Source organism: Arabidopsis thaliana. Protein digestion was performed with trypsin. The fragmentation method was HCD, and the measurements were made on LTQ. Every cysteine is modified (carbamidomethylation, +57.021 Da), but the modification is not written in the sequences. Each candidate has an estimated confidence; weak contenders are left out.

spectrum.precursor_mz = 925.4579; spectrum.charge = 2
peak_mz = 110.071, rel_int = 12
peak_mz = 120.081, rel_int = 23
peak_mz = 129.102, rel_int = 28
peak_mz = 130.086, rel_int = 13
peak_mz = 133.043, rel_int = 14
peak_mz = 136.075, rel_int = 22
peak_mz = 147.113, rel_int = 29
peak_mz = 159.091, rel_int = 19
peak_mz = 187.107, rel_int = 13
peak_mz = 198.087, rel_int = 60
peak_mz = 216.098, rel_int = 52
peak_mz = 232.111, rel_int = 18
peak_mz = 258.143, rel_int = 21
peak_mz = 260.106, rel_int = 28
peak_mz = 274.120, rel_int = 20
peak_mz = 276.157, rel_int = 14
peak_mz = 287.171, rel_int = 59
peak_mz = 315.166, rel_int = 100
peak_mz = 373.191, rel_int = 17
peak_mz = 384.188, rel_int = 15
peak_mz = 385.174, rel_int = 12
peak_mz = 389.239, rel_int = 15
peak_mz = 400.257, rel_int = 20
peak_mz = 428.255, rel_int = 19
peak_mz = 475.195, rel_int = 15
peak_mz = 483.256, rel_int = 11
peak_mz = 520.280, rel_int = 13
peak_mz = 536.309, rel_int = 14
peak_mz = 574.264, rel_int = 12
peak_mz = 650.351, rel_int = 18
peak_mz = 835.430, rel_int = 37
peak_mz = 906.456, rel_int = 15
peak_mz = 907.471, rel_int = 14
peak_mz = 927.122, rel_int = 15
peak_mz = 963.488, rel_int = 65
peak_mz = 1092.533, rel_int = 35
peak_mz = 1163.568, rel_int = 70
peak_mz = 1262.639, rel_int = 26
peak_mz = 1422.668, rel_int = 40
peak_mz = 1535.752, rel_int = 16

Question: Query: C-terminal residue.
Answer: Lysine (K).

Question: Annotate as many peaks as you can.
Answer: 147.113 (y1), 276.157 (y2), 389.239 (y3), 536.309 (y4), 650.351 (y5), 835.430 (y7), 963.488 (y9), 1092.533 (y10), 1163.568 (y11), 1262.639 (y12), 1422.668 (y13), 1535.752 (y14), 216.098 (b3), 315.166 (b4), 129.102 (y1-18), 130.086 (y1-17), 258.143 (y2-18), 198.087 (b3-18), 287.171 (a4), 232.111 (internal-CV-28), 260.106 (internal-CV), 274.120 (internal-IC), 373.191 (internal-VIC), 120.081 (Imm-F), 133.043 (Imm-C(cam))

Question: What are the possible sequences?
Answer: GSAVICVAEGAGQNFLEK, 0.99

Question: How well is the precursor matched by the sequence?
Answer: Referenced to the computed m/z of 925.4593, the error is -1.5 ppm.

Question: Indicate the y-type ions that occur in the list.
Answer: y1, y2, y3, y4, y5, y7, y9, y10, y11, y12, y13 and y14.